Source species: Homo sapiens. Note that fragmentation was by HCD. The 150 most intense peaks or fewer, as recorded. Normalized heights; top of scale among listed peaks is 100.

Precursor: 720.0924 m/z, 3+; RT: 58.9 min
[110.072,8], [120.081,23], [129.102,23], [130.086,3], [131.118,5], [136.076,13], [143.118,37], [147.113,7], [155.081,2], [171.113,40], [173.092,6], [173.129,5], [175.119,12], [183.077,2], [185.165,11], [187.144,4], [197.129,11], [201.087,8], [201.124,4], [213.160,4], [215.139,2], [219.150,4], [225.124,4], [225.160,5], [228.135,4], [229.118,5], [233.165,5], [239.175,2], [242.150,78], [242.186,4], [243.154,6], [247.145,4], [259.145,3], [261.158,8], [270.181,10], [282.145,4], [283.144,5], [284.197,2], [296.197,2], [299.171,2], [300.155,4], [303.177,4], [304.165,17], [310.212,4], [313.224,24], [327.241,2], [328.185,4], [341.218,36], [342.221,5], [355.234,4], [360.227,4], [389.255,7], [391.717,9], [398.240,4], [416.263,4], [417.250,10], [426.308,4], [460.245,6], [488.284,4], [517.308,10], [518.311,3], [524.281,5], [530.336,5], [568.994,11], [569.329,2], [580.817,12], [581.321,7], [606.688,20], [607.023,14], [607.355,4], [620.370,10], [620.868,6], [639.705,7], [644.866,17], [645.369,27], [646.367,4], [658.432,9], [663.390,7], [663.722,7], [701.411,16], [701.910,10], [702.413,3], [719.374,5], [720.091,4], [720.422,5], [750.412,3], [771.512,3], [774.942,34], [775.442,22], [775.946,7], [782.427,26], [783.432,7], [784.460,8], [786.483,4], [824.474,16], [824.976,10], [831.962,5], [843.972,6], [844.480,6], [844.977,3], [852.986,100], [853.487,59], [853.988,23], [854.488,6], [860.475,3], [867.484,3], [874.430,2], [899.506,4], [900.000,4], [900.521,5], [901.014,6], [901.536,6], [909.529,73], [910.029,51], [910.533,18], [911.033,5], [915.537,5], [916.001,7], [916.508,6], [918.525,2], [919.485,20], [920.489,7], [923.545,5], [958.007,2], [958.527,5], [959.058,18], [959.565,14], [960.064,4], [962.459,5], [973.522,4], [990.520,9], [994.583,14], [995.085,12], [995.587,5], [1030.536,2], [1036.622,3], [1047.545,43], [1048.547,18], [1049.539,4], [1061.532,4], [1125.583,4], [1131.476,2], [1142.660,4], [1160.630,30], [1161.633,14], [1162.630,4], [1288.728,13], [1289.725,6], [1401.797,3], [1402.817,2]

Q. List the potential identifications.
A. GLAVIGVFLKLGAHHQTLQR (confident, 99%)

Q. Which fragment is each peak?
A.
110.072: immonium H
120.081: immonium F
143.118: a2
171.113: b2
175.119: y1
185.165: int. VI-CO
187.144: int. TL-CO
197.129: int. TL-H2O
213.160: int. VI
215.139: int. TL
219.150: int. VF-CO
233.165: int. FL-CO
242.150: b3
242.186: int. LK
243.154: b3+i
247.145: int. VF
261.158: int. FL
270.181: int. VIG
284.197: int. LAV
303.177: y2
304.165: int. GVF
313.224: a4
341.218: b4
342.221: b4+i
360.227: int. VFL
389.255: int. FLK
391.717: y6^2
416.263: y3
417.250: int. IGVF
460.245: y7^2
517.308: y4
518.311: y4+i
524.281: y9^2
580.817: y10^2
581.321: y10^2+i
644.866: y11^2
645.369: y5
646.367: y5+i
663.390: y18^3
663.722: y18^3+i
701.411: y12^2
701.910: y12^2+i
702.413: y12^2+2i
720.091: prec^3
720.422: prec^3+i
774.942: y13^2
775.442: y13^2+i
775.946: y13^2+2i
782.427: y6
783.432: y6+i
824.474: y14^2
824.976: y14^2+i
852.986: y15^2
853.487: y15^2+i
853.988: y15^2+2i
854.488: y15^2+3i
900.521: y16-H2O^2
909.529: y16^2
910.029: y16^2+i
910.533: y16^2+2i
911.033: y16^2+3i
919.485: y7
920.489: y7+i
959.058: y17^2
959.565: y17^2+i
960.064: y17^2+2i
990.520: y8
994.583: y18^2
995.085: y18^2+i
995.587: y18^2+2i
1047.545: y9
1048.547: y9+i
1160.630: y10
1161.633: y10+i
1162.630: y10+2i
1288.728: y11
1289.725: y11+i
1401.797: y12